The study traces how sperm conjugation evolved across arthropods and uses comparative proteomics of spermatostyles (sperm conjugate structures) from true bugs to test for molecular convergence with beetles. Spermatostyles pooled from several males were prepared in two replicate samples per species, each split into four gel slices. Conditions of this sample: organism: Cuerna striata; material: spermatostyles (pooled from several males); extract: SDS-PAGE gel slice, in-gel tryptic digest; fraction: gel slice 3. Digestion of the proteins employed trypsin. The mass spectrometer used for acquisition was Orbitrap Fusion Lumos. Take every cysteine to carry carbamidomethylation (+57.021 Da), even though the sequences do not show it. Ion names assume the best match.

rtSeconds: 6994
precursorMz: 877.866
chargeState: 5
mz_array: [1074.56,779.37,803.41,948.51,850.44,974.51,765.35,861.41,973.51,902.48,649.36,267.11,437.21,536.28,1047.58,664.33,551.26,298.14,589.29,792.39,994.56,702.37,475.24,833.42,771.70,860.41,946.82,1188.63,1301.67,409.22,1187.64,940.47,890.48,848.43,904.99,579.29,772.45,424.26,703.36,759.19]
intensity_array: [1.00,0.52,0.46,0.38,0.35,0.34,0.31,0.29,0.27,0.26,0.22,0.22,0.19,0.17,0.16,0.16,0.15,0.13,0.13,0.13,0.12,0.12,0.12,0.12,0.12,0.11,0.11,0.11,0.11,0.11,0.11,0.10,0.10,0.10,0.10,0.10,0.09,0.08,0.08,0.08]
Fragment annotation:
475.24  y3 +HYR
589.29  y4 +N
702.37  y5 +L
803.41  y6 +T
902.48  y7 +V
973.51  y8 +A
1074.56  y9 +T
1187.64  y10 +I
1301.67  y11 +N
267.11  b2 +HE
437.21  b4 +GI
536.28  b5 +V
649.36  b6 +I
948.51  b9 +LAD
1047.58  b10 +V
848.43  b16²⁺
904.99  b17²⁺ +I
409.22  a4
298.14  internal PAE
Likeliest peptide: HEGIVILADVPGHEDLIKPAELFNLDTFNITAVTLNHYR
ID confidence: highly likely
Monoisotopic mass: 4384.2856 Da
Share of listed intensity explained: 55%
Bond coverage: 17 of 38
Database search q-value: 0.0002
Protein: Enoyl reductase (ER) domain-containing protein (g.21253, A0A1B6H1I6)
Location: 270-308